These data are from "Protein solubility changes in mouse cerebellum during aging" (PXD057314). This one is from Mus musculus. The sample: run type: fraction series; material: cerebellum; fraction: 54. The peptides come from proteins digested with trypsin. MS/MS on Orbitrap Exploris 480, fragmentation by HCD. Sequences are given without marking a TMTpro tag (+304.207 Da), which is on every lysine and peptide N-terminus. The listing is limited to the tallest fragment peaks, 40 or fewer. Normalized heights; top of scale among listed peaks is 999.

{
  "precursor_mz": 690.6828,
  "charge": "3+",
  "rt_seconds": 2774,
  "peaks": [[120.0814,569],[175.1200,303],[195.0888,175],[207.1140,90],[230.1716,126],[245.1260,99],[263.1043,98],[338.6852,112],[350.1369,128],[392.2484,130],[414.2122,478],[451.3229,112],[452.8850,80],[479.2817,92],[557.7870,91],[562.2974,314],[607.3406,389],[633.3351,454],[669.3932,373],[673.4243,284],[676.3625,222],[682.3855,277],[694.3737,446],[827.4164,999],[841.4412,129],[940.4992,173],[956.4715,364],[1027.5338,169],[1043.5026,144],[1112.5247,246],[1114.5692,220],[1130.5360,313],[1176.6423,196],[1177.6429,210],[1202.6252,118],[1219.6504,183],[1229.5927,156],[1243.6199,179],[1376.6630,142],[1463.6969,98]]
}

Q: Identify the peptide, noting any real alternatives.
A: SSQSFDSSLHGAGSGVSR
Probability: 0.99

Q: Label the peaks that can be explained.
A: 120.0814: immonium F, 175.1200: y1, 195.0888: internal-HG, 245.1260: y2-NH3, 263.1043: internal-FD, 350.1369: internal-SFD, 392.2484: b1, 414.2122: y9²⁺, 479.2817: b2, 557.7870: y12²⁺, 562.2974: y6, 607.3406: b3, 633.3351: y7, 676.3625: b4-H2O, 694.3737: b4, 827.4164: y9, 841.4412: b5, 940.4992: y10, 956.4715: b6, 1027.5338: y11, 1043.5026: b7, 1112.5247: b8-H2O, 1114.5692: y12, 1130.5360: b8, 1229.5927: y13, 1243.6199: b9, 1376.6630: y14, 1463.6969: y15